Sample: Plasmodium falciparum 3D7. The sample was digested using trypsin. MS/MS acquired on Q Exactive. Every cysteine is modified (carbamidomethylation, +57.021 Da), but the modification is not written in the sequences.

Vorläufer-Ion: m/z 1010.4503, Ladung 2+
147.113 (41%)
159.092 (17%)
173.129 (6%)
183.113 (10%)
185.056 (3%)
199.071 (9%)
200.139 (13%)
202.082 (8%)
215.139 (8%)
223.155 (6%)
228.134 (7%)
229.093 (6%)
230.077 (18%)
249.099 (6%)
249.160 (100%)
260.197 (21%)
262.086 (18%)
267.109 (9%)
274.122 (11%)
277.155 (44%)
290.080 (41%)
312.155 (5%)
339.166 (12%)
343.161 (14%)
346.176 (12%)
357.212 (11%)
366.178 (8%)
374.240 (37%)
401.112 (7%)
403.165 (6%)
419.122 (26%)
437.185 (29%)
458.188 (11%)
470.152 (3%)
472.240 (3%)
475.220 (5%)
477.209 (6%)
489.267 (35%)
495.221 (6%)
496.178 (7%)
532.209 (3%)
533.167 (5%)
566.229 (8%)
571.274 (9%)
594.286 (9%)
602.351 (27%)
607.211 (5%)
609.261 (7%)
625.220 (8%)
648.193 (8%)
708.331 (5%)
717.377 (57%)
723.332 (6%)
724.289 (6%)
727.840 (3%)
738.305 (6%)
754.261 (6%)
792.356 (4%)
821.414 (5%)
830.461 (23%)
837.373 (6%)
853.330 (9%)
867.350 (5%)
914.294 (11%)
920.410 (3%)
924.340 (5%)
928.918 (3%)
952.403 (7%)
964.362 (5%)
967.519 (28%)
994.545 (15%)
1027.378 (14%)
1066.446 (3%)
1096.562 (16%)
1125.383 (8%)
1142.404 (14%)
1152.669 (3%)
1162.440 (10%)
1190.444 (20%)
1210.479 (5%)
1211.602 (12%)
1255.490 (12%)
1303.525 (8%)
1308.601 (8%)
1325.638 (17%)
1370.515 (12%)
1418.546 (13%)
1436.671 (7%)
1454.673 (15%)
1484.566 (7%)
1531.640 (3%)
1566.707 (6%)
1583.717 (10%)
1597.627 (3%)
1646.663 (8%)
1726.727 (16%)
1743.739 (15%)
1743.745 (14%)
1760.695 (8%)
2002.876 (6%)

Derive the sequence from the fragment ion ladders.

Precursor m/z 1010.4503 at 2+ works out to 2018.886 Da neutral mass.

y series read C-terminus first; origin at water plus a proton (19.018):
y1 147.113: +128.095 = K
y2 260.197: +113.084 = L/I
y3 374.240: +114.043 = N
y4 489.267: +115.027 = D
y5 602.351: +113.084 = L/I
y6 717.377: +115.026 = D
y7 830.461: +113.084 = L/I
y8 967.519: +137.058 = H
y9 1096.562: +129.043 = E
y11 1325.638: +229.076 = a mass that would fit D + N
y12 1454.673: +129.035 = E
y13 1583.717: +129.044 = E
y14 1743.745: +160.028 = C(+57.02)
What remains between the final y ion and the whole peptide (MH+)? 276.15 = a mass that would fit L/I + Y

Reading from the N-terminal end, the b series starts at a proton (1.007):
b2 277.155: +276.148 = a mass that would fit L/I + Y
b3 437.185: +160.030 = C(+57.02)
b4 566.229: +129.044 = E
b(n) 924.340: +358.111 = a stretch that the mass alone does not identify
b(n) 1190.444: +266.104 = a mass that would fit E + H
b(n) 1303.525: +113.081 = L/I
b(n) 1418.546: +115.021 = D
b(n) 1531.640: +113.094 = L/I
b(n) 1646.663: +115.023 = D
b(n) 1760.695: +114.032 = N
MH+ less water exceeds the last b ion by 241.19, corresponding to a mass that would fit K + L/I

So far the sequence reads {276.148}CEE{229.076}EHLDLDNLK, with masses in place of the unread parts. Mass does not tell L from I, so L stands for either.

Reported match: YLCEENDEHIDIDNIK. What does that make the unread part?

The gap of 276.148 is YL, calculated 276.147.
The gap of 229.076 is ND, calculated 229.070.
Calculated mass 2018.889 Da; observed 2018.886 Da.

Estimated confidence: 0.99
Identified fragments:
mz,ion
147.11,y1
260.20,y2
374.24,y3
489.27,y4
602.35,y5
717.38,y6
830.46,y7
967.52,y8
1096.56,y9
1325.64,y11
1454.67,y12
727.84,y12(2+)
1583.72,y13
792.36,y13(2+)
1743.75,y14
928.92,y15(2+)
277.16,b2
437.19,b3
566.23,b4
924.34,b7
1190.44,b9
1303.53,b10
1418.55,b11
1531.64,b12
1646.66,b13
1760.70,b14
357.21,y3-NH3
472.24,y4-NH3
1308.60,y11-NH3
1436.67,y12-H2O
1726.73,y14-NH3
920.41,y15-NH3(2+)
249.16,a2
1162.44,a9
200.14,NI-CO internal
202.08,ND-CO internal
228.13,NI internal
230.08,ND internal
249.10,EH-H2O internal
262.09,CE-CO internal
267.11,EH internal
274.12,LC internal
290.08,CE internal
343.16,IDN internal
366.18,HID internal
401.11,CEE-H2O internal
403.17,LCE internal
419.12,CEE internal
458.19,DIDN internal
495.22,DEHI internal
496.18,NDEH internal
532.21,LCEE internal
533.17,CEEN internal